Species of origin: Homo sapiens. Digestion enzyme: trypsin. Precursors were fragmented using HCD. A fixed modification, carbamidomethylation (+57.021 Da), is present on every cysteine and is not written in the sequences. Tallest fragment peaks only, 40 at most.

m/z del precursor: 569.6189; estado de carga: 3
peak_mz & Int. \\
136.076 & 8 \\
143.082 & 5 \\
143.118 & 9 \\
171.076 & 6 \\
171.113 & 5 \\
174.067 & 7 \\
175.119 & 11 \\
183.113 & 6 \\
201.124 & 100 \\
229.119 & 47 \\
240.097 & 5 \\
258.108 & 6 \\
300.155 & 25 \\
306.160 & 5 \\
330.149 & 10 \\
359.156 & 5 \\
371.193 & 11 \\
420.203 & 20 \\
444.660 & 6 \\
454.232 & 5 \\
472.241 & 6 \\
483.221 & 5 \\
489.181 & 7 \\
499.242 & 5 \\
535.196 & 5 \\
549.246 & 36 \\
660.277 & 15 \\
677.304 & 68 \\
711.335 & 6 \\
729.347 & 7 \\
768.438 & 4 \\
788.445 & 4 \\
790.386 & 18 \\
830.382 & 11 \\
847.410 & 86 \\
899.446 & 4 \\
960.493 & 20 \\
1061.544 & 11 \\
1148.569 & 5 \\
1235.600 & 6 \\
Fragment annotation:
175.119  y1+
306.160  y2+
420.203  y3+
549.246  y4+
677.304  y5+
790.386  y6+
847.410  y7+
960.493  y8+
1061.544  y9+
1148.569  y10+
1235.600  y11+
229.119  b2+
300.155  b3+
371.193  b4+
472.241  b5+
660.277  y5-NH3+
330.149  y5-H2O++
830.382  y7-NH3+
454.232  b5-H2O+
729.347  b8-H2O+
899.446  b10-H2O+
201.124  a2+
143.082  AA internal
143.118  LG-CO internal
171.113  LG internal
240.097  QE-H2O internal
258.108  QE internal
Call: DLAATSSTLGLQENMR
Confidence: high, 99%
Formula: C69H119N21O27S | Calculated mass: 1705.8305 Da | Precursor error: +2.6 ppm | Intensity explained: 88% | Cleavages seen: 14 of 15 | Protein: P2X purinoceptor 1 (P2RX1, P51575) | Protein positions: 382-397 | Taxon: Homo sapiens | Neutral mass: 1705.835 Da